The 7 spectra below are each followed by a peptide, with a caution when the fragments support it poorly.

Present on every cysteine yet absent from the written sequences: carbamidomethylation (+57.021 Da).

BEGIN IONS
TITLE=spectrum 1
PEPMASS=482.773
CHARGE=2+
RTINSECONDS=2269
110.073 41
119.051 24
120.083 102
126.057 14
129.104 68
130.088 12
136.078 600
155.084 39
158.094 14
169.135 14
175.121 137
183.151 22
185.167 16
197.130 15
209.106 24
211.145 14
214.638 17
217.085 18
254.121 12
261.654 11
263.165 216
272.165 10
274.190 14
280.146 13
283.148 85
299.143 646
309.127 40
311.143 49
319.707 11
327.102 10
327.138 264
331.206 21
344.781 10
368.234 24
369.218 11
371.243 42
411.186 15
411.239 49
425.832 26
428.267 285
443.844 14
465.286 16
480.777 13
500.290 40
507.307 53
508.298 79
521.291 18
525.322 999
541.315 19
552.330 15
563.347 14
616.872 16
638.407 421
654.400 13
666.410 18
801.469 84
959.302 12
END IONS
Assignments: y1 +R at 175.121 | y2 +V at 274.190 | y4 +PG at 428.267 | y4^2 at 214.638 | y5 +P at 525.322 | y5^2 at 263.165 | y6 +L at 638.407 | y6^2 at 319.707 | y1-NH3 at 158.094 | y4-NH3 at 411.239 | y5-NH3 at 508.298 | int. PG at 155.084 | int. LP-CO at 183.151 | int. LP at 211.145 | immonium H at 110.073 | immonium F at 120.083
Suggested sequence: [Acetyl]-HFLPPGVR
Match probability: 99%
Cleavages seen: 5 of 7 | Protein match: Peroxisomal succinyl-coenzyme A thioesterase (ACOT4, Q8N9L9) | Species: Homo sapiens

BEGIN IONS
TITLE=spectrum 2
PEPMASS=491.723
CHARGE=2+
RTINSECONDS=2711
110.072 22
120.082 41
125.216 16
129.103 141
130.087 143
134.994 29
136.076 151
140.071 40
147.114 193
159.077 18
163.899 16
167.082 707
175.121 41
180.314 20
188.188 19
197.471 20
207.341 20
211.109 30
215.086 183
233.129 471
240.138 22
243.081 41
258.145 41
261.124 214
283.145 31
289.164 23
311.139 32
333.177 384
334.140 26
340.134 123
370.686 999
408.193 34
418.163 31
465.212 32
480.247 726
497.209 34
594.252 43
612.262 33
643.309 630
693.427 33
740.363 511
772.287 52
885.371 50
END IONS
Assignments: y1 +K at 147.114 | y3 +GE at 333.177 | y4 +F at 480.247 | y5 +Y at 643.309 | y6 +P at 740.363 | y6^2 at 370.686 | b2 +[Gln->pyro-Glu]-QM at 243.081 | b3 +P at 340.134 | y1-H2O at 129.103 | y1-NH3 at 130.087 | y2-H2O at 258.145 | a2 at 215.086 | int. PY-CO at 233.129 | int. PY at 261.124 | int. YF-CO at 283.145 | int. YF at 311.139 | int. FGE at 334.140 | int. PYF at 408.193 | int. PYFG at 465.212 | immonium F at 120.082 | immonium Y at 136.076
Suggested sequence: [Gln->pyro-Glu]-QMPYFGEK
Match probability: 99%
Cleavages seen: 5 of 7 | Protein match: Unconventional myosin-Ie (MYO1E, Q12965) | Species: Homo sapiens

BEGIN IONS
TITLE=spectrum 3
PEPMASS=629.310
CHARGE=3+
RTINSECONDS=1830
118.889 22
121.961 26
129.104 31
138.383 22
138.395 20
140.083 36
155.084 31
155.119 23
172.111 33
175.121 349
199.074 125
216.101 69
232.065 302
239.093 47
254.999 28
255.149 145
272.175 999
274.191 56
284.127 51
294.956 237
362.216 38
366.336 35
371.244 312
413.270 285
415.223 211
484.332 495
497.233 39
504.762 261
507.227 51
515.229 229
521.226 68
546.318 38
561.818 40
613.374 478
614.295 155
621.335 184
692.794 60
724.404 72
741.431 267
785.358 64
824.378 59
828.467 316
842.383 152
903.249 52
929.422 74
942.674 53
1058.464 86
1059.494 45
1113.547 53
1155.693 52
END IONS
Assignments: y1 +R at 175.121 | y2 +P at 272.175 | y3 +V at 371.244 | y4 +L at 484.332 | y5 +E at 613.374 | y6 +Q at 741.431 | y7 +S at 828.467 | b4 at 515.229 | b5 +V at 614.295 | b8 +GGG at 785.358 | b9 +G at 842.383 | b10 +S at 929.422 | b11 +E at 1058.464 | y2-NH3 at 255.149 | y6-NH3 at 724.404 | y6-H2O^2 at 362.216 | b9-H2O at 824.378 | b11-NH3^2 at 521.226 | b14-H2O^2 at 692.794 | int. SQ at 216.101
Suggested sequence: Q[Deamidated]RNDVGGGGSESQELVPR
Match probability: 80%
Could also be: QRN[Deamidated]DVGGGGSESQELVPR - 15%
Protein match: Smad nuclear-interacting protein 1 (SNIP1, Q8TAD8) | Species: Homo sapiens

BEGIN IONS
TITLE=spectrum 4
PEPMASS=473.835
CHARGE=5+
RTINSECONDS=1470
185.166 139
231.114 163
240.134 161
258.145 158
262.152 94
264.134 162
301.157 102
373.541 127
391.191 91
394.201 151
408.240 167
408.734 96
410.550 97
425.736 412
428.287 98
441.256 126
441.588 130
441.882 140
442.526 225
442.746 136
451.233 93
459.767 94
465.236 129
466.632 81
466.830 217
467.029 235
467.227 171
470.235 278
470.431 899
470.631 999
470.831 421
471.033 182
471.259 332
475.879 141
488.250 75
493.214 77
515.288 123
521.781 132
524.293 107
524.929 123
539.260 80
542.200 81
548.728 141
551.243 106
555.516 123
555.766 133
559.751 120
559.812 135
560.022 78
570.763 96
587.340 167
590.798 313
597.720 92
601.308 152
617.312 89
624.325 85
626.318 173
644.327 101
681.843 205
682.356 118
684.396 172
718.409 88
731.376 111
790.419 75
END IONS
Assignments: y7^2 at 459.767 | y8^2 +E at 524.293 | y9^2 +A at 559.812 | y9^3 at 373.541 | y10^2 +E at 624.325 | y11^2 +D at 681.843 | y12^2 +V at 731.376 | y15^3 +KME at 617.312 | b2 +KE at 258.145 | b5 +EEK at 644.327 | b9^2 at 559.751 | y4-H2O at 515.288 | b2-H2O at 240.134 | b5-H2O at 626.318 | b9-NH3^2 at 551.243 | p-H2O^5 at 470.235 | p-NH3^5 at 470.431 | p-NH3^5+i at 470.631 | p-NH3^5+2i at 470.831 | p-NH3^5+3i at 471.033
Suggested sequence: KEEEKMEVDEAEKKEEKEK
Match probability: 98%
Cleavages seen: 9 of 18 | Protein match: 26S proteasome non-ATPase regulatory subunit 1 (PSMD1, Q99460) | Species: Homo sapiens

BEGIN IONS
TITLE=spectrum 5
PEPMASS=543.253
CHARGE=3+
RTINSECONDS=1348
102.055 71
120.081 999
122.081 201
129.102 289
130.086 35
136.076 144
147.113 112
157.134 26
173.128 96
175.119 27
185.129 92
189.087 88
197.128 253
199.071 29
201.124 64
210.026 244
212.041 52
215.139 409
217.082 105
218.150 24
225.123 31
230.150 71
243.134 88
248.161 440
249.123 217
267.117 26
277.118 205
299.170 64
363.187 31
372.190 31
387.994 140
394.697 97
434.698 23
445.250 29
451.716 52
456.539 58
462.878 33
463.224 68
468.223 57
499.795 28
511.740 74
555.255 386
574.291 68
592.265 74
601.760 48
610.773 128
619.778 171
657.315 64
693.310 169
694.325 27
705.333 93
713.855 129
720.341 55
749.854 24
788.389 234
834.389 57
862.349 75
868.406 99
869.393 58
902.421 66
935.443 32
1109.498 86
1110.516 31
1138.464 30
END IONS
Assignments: y1 +K at 147.113 | y2 +T at 248.161 | y3 +D at 363.187 | y7 at 834.389 | y8 +T at 935.443 | y8^2 at 468.223 | y9^2 +S at 511.740 | y10 +S at 1109.498 | y10^2 at 555.255 | y11^2 +E at 619.778 | y13^2 +LF at 749.854 | b2 +EL at 243.134 | b6 at 693.310 | y1-H2O at 129.102 | y1-NH3 at 130.086 | y2-H2O at 230.150 | y11-H2O^2 at 610.773 | b2-H2O at 225.123 | b3-H2O at 372.190 | a1 at 102.055 | a2 at 215.139 | int. ST at 189.087 | int. ES-H2O at 199.071 | int. ES at 217.082 | int. FE-CO at 249.123 | int. FE at 277.118 | immonium F at 120.081
Suggested sequence: ELFESSTNN[Deamidated]NKDTK
Match probability: 50%
Could also be: ELFESSTNNN[Deamidated]KDTK - 45%
Protein match: Unconventional myosin-VI (MYO6, Q9UM54) | Species: Homo sapiens

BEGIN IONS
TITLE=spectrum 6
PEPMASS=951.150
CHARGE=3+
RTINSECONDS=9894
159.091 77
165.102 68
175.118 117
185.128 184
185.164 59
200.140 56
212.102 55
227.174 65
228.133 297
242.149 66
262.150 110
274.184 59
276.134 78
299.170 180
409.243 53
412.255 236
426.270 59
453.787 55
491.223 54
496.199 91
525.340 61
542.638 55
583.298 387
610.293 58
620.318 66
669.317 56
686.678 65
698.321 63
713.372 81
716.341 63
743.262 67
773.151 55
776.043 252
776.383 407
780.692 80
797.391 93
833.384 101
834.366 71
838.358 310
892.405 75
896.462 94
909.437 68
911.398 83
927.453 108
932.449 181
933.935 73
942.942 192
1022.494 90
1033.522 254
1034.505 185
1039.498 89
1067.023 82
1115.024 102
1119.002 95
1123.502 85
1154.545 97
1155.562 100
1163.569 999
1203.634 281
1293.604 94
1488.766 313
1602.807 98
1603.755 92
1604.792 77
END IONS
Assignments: y1 +R at 175.118 | y4 +FFN at 583.298 | y5 +D at 698.321 | y6 +V at 797.391 | y7 +V at 896.462 | y8 +H at 1033.522 | y10 +AV at 1203.634 | y12 +WV at 1488.766 | y19^2 at 1115.024 | y20^2 +P at 1163.569 | b2 +LA at 185.128 | b4 +VQ at 412.255 | b5 +L at 525.340 | y20-H2O^2 at 1154.545 | int. AVQ at 299.170 | immonium W at 159.091
Suggested sequence: LAVQLPPGEDLNDWVAVHVVDFFNR with an M+1 precursor
Match probability: 85%
Could also be: LAVQLPPGEDLN[Deamidated]DWVAVHVVDFFNR - 5%
Cleavages seen: 12 of 24 | Protein match: MOB kinase activator 3A (MOB3A, Q96BX8) | Species: Homo sapiens

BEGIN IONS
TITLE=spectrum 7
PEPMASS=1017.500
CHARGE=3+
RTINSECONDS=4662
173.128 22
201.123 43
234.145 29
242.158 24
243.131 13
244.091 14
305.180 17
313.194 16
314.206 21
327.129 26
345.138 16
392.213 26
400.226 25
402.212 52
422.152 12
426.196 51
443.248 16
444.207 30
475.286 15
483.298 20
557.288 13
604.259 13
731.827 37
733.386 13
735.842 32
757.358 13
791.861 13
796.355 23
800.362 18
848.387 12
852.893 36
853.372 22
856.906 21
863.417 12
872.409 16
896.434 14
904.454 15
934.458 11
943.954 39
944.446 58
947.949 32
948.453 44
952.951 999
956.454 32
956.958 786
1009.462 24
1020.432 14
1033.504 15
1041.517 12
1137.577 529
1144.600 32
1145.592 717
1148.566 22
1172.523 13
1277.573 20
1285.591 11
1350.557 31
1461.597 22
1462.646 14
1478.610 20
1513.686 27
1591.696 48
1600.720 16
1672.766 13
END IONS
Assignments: y2 +SK at 234.145 | y3 +A at 305.180 | y4 +S at 392.213 | y7 +NNL at 733.386 | y9 +HY at 1033.504 | y11 +ED at 1277.573 | y13 +GQ at 1462.646 | y13^2 at 731.827 | y14 +E at 1591.696 | y14^2 at 796.355 | y15^2 +L at 852.893 | y17^2 +SL at 952.951 | y17-H2O^2 at 943.954 | y17-NH3^2 at 944.446 | int. SLL at 314.206 | int. SLLE at 443.248
Suggested sequence: [Acetyl]-LEQEIATYRSLLEGQEDHYNNLSASK
Match probability: 90%
Cleavages seen: 10 of 25 | Protein match: Keratin, type I cytoskeletal 19 (KRT19, P08727) | Species: Homo sapiens

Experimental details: The sample comes from Homo sapiens. Cleaved with trypsin. Fragmentation by HCD.